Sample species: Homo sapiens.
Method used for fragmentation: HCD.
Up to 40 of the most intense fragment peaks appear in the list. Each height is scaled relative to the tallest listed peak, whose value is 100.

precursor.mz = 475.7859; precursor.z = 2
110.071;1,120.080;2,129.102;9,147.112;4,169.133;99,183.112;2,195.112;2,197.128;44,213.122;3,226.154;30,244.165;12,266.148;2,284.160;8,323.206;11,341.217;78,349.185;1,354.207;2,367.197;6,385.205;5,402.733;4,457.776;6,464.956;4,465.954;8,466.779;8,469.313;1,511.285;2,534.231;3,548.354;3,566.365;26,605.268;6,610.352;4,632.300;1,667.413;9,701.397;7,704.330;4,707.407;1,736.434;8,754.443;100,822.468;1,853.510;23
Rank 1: PVSTPKPPK
Reliability: high
Calculated mass: 949.5597 Da; Error: -2.5 ppm; Bonds covered: 8 of 8; Taxon: Homo sapiens; Measured neutral mass: 949.557 Da
Fragment matches:
110.071;1 = ?,120.080;2 = ?,129.102;9 = y1-H2O+,147.112;4 = y1+,169.133;99 = a2+,183.112;2 = ?,195.112;2 = PP internal,197.128;44 = b2+,213.122;3 = ?,226.154;30 = y2-H2O+,244.165;12 = y2+,266.148;2 = b3-H2O+,284.160;8 = b3+,323.206;11 = y3-H2O+,341.217;78 = y3+,349.185;1 = ?,354.207;2 = b7++,367.197;6 = b4-H2O+,385.205;5 = b4+,402.733;4 = b8++,457.776;6 = ?,464.956;4 = ?,465.954;8 = ?,466.779;8 = p-H2O++,469.313;1 = y4+,511.285;2 = ?,534.231;3 = ?,548.354;3 = ?,566.365;26 = y5+,605.268;6 = ?,610.352;4 = b6+,632.300;1 = ?,667.413;9 = y6+,701.397;7 = ?,704.330;4 = ?,707.407;1 = b7+,736.434;8 = y7-H2O+,754.443;100 = y7+,822.468;1 = ?,853.510;23 = y8+